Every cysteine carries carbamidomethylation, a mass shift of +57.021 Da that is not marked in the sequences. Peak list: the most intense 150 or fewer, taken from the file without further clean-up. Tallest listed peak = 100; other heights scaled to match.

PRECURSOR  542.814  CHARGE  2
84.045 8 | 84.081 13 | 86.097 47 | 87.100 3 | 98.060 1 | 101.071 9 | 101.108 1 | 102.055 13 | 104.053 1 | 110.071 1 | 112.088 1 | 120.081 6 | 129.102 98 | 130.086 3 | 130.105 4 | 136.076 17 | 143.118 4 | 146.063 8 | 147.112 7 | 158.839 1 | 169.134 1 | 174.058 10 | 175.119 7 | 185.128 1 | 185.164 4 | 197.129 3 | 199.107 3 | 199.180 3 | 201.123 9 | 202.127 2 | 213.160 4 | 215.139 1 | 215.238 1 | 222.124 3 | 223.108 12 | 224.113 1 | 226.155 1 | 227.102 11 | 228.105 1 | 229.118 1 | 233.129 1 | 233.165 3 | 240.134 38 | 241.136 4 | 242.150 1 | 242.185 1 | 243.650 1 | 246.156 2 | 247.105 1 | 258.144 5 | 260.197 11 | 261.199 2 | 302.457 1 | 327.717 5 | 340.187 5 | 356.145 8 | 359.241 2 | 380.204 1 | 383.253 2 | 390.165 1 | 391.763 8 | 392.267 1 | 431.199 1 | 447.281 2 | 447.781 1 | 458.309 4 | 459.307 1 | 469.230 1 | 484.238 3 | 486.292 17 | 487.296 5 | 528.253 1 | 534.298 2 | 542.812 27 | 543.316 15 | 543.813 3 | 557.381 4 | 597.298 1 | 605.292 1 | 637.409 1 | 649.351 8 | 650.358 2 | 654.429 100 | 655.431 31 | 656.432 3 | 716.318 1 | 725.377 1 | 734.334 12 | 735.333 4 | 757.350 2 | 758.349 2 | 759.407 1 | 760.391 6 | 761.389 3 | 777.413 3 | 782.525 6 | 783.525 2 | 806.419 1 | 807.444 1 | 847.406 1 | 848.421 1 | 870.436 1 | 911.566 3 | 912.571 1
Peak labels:
175.119 y1 +R
246.156 y2 +A
359.241 y3 +L
458.309 y4 +V
557.381 y5 +V
654.429 y6 +P
327.717 y6^2+
782.525 y7 +K
391.763 y7^2+
911.566 y8 +E
174.058 b1 +[+42.0106]-M
431.199 b3 +EK
528.253 b4 +P
637.409 y6-NH3
383.253 y7-NH3^2+
447.281 y8-H2O^2+
146.063 a1
534.298 precursor-NH3^2+
542.812 precursor^2+
84.045 immonium E-H2O
84.081 immonium K-NH3
86.097 immonium L/I
101.108 immonium K
102.055 immonium E
104.053 immonium M
112.088 immonium R-NH3
87.100 immonium L/I isotope
392.267 y7^2+ isotope
447.781 y8-H2O^2+ isotope
459.307 y4 isotope
543.316 precursor^2+ isotope
543.813 precursor^2+ 2nd isotope
655.431 y6 isotope
656.432 y6 2nd isotope
783.525 y7 isotope
912.571 y8 isotope
Matches:
1. [+42.0106]-MEKPVVLAR 0.99
Mods: acetylation on the N-terminus
Molecular formula: C48H85N13O13S
Calculated mass: 1083.6111 Da
Cleavages seen: 8 of 8
Taxon: Nasonia vitripennis
Neutral mass: 1083.613 Da
Probable co-eluting peptide: SYKPEEIQYPELK, charge 3, m/z 541.95; its peaks: y1 147.112, y2 260.197, y4 486.292, b5 605.292, y5 649.351, b6 734.334, y6 777.413

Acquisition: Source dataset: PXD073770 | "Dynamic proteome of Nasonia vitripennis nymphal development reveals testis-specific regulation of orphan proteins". The sample was obtained from Nasonia vitripennis. The peptides result from digestion with trypsin. The experiment used Q Exactive HF as its mass spectrometer.